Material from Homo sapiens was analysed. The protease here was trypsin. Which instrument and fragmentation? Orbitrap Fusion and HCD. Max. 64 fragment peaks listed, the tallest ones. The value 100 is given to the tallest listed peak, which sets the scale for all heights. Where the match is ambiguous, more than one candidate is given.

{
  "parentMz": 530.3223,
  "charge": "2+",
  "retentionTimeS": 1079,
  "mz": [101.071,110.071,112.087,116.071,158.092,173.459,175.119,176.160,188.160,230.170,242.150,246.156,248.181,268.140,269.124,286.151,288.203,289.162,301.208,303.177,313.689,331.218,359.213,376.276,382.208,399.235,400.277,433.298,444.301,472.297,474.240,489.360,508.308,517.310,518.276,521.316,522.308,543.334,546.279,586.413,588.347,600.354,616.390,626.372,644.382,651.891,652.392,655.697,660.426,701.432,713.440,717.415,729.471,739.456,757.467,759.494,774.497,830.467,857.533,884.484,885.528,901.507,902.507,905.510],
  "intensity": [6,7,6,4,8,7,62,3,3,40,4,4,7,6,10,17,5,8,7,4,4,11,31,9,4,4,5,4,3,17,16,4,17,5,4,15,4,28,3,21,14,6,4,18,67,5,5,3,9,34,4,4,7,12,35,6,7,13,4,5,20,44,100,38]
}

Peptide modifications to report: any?
Yes, as follows: a TMT 6/10/11-plex tag on the N-terminus.

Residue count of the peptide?
7 amino acid residues.

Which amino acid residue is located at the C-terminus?
Arginine, R.

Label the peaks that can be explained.
175.12: y1
303.18: y2
517.31: y4
588.35: y5
701.43: y6
359.21: b1
472.30: b2
543.33: b3
644.38: b4
757.47: b5
885.53: b6
158.09: y1-NH3
286.15: y2-NH3
399.24: y3-NH3
626.37: b4-H2O
739.46: b5-H2O
331.22: a1
444.30: a2
616.39: a4
729.47: a5
857.53: a6
521.32: p-H2O²⁺
242.15: int. LQ
101.07: Q immonium
112.09: R-NH3 immonium
230.17: tag ion

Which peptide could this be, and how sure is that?
(+229.16)-ELATLQR (firm)

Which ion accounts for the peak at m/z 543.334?
At m/z 543.334: b3, corresponding to the first 3 residues (ELA), charge 1+.